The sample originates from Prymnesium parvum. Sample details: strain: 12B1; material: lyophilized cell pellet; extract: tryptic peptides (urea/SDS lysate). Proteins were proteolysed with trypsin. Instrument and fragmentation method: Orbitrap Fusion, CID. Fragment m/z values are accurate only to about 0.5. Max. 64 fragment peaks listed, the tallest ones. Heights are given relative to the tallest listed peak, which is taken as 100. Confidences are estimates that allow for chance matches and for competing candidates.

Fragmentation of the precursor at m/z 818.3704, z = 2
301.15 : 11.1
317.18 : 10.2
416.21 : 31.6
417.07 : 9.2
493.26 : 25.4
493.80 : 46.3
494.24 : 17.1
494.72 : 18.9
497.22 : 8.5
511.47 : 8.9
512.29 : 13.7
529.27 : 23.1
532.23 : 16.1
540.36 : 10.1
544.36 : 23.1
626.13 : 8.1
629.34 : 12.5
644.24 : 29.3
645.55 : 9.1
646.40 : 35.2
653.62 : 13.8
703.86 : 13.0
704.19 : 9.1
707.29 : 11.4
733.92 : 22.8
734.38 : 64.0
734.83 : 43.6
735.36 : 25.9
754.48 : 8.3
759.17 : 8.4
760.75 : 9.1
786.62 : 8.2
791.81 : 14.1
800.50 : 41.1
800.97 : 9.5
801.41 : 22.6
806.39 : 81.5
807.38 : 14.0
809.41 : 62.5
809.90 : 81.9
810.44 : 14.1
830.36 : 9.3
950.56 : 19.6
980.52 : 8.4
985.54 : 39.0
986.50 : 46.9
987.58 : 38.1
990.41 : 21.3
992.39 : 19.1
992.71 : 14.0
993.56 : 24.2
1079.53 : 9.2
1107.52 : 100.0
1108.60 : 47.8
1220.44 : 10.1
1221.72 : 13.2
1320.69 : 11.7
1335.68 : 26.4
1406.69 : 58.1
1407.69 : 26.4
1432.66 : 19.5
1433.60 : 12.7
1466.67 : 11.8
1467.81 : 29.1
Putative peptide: TQADIDWC[+57.0215]NSQLGK
Est. probability: 99%
Modified residues: carbamidomethylation on C8
Theoretical neutral mass: 1634.7359 Da
Precursor error: -5.9 ppm
Explained intensity: 45%
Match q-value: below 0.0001
Order not fixed by the main ion series: T1-Q2, S10-Q11, G13-K14
Peak assignments:
b3 301.15
y3 317.18
b4 416.21
b4 iso1 417.07
b5-NH3 512.29
b5 529.27
y5 532.23
y6-NH3 629.34
b6 644.24
y6 646.40
y12++ 703.86
y7 806.39
y7 iso1 807.38
precursor-H2O++ 809.41
b7 830.36
b8 990.41
y8 992.39
y9 1107.52
y9 iso1 1108.60
y11 1335.68
y12 1406.69
y12 iso1 1407.69
b12 1432.66
b12 iso1 1433.60